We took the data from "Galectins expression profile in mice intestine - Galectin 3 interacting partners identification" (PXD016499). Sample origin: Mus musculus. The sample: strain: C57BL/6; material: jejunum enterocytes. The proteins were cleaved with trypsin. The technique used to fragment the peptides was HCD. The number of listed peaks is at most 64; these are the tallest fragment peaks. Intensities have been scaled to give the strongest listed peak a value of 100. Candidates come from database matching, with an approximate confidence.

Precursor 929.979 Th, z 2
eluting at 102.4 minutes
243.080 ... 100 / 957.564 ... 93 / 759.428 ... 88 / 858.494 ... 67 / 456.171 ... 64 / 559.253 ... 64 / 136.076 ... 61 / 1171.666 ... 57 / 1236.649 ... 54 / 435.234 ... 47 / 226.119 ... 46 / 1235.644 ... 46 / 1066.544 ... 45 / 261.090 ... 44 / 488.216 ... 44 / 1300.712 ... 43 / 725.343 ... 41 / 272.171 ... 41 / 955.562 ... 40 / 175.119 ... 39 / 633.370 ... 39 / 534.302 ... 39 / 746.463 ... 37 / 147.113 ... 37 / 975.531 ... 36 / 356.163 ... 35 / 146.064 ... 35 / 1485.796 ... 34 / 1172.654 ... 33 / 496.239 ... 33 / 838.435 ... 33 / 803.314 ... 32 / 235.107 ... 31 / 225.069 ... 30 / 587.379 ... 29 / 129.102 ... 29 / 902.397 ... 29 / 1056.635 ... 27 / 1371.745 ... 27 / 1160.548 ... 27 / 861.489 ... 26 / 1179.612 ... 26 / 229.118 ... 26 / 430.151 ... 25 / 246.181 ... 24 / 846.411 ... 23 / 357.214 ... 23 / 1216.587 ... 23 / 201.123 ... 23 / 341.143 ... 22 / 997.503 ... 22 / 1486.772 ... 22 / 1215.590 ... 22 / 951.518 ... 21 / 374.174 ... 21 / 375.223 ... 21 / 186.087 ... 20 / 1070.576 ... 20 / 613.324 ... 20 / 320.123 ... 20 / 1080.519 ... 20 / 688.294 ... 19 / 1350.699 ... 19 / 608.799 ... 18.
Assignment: (+26)-M(ox)SINAEDVVVGDLVEVK (0.85)
Mods: an acetaldehyde adduct on the N-terminus and oxidation on M1 | Calculated mass: 1857.9394 Da | Precursor neutral mass: 1857.943 Da
Peaks accounted for: 147.113 = y1, 246.181 = y2, 375.223 = y3, 587.379 = y5, 759.428 = y7, 858.494 = y8, 957.564 = y9, 1056.635 = y10, 1171.666 = y11, 1300.712 = y12, 1371.745 = y13, 1485.796 = y14, 261.090 = b2, 374.174 = b3, 488.216 = b4, 559.253 = b5, 688.294 = b6, 803.314 = b7, 902.397 = b8, 129.102 = y1-H2O, 357.214 = y3-H2O, 243.080 = b2-H2O, 356.163 = b3-H2O, 146.064 = a1, 186.087 = int NA, 201.123 = int SI, 229.118 = int DL